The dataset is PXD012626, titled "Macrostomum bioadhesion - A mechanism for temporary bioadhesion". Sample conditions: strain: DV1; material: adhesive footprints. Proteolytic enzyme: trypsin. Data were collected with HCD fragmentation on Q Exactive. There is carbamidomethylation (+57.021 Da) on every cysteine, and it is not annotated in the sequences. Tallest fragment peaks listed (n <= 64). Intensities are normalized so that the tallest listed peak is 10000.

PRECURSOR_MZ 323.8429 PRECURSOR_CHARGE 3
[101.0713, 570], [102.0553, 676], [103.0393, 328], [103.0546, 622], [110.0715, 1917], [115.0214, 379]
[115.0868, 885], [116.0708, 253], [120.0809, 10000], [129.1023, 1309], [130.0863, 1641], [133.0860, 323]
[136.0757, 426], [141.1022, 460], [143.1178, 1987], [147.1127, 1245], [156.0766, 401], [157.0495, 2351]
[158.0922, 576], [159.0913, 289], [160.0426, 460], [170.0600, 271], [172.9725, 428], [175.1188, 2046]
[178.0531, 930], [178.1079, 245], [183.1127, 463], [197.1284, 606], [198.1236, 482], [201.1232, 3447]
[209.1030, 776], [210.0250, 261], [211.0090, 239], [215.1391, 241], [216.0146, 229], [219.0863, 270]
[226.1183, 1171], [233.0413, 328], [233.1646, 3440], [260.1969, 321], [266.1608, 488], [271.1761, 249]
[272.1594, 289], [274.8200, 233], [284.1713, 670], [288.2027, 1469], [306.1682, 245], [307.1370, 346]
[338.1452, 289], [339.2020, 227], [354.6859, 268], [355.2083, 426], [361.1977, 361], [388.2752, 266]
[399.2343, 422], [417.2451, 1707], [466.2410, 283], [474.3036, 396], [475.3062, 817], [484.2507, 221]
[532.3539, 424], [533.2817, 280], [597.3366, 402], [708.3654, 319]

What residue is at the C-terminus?
Lysine, K.

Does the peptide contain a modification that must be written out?
No reportable modification.

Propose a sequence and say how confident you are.
FPQLEAHK
Match confidence: 0.99
Not ruled out: n/a

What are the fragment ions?
y1 (147.1127) | y2 (284.1713) | y3 (355.2083) | y3^2 (178.1079) | y4 (484.2507) | y5 (597.3366) | y7^3 (274.8200) | y1-H2O (129.1023) | y1-NH3 (130.0863) | y2-H2O (266.1608) | y4-H2O (466.2410) | y6-NH3 (708.3654) | y6-NH3^2 (354.6859) | int. EAH (338.1452) | int. PQL (339.2020) | imm(Q) (101.0713) | imm(E) (102.0553) | imm(H) (110.0715) | imm(F) (120.0809)